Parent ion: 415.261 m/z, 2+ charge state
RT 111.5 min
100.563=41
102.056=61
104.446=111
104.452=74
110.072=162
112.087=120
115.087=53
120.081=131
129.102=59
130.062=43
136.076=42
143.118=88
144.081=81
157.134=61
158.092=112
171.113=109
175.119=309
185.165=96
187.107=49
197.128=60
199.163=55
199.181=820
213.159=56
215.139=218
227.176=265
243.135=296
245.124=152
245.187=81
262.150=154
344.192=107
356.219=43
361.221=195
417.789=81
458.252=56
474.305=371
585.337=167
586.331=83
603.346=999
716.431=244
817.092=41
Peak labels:
603.346,y5
199.181,a2
474.305,y4
175.119,y1
243.135,int LE
227.176,b2
716.431,y6
215.139,int LE-CO
361.221,y3
585.337,y5-H2O
262.150,y2
245.124,y2-NH3
112.087,imm R-NH3
158.092,y1-NH3
344.192,y3-NH3
185.165,int IV-CO
102.056,imm E
213.159,int IV
187.107,int VS
356.219,b3
Possible identities:
#1 LLEIVSR (high, 99%)
Cleavages seen: 6 of 6; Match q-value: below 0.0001; Protein match: Phosphomannomutase/phosphoglucomutase (algC, A0ABR4RN27); Residues: 346-352; Taxon: Bordetella bronchiseptica; Stretches of unproven order: none

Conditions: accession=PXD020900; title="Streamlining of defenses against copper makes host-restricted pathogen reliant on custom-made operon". Organism: Bordetella bronchiseptica. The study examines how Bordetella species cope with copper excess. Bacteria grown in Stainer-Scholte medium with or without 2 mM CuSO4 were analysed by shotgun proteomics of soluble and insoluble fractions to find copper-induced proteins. Digestion protease: trypsin. Instrument of acquisition: Q Exactive.